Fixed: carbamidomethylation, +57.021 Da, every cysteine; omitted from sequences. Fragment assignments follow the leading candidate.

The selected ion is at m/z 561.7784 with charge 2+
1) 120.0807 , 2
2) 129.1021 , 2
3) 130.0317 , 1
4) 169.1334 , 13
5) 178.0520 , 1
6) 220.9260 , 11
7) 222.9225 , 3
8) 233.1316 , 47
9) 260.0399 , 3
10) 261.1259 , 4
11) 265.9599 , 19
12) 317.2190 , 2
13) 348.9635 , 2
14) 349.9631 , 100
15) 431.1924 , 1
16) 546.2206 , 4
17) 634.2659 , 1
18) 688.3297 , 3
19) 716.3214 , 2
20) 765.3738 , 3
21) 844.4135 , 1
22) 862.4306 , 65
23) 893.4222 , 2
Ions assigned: 317.22 is y3 +GIK; 765.37 is y7; 862.43 is y8 +P; 261.13 is b2 +M[Oxidation]I; 129.10 is y1-H2O; 844.41 is y8-H2O; 233.13 is a2; 431.19 is int(PGFE); 546.22 is int(PGFED); 120.08 is Imm-F
Proposed peptides:
* M[Oxidation]IPGFEDGIK 0.90
Modifications: oxidation on M1; Source protein: Trigger factor (tig, P0A851); Order taken from the database: M1-I2, G4-D7, G8-K10

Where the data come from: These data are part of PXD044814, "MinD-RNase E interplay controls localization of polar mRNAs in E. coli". The sample derives from Escherichia coli. Digest: trypsin. Instrument = Q Exactive Plus. Fragment m/z values are singly charged equivalents where a charge could be assigned, and as recorded otherwise.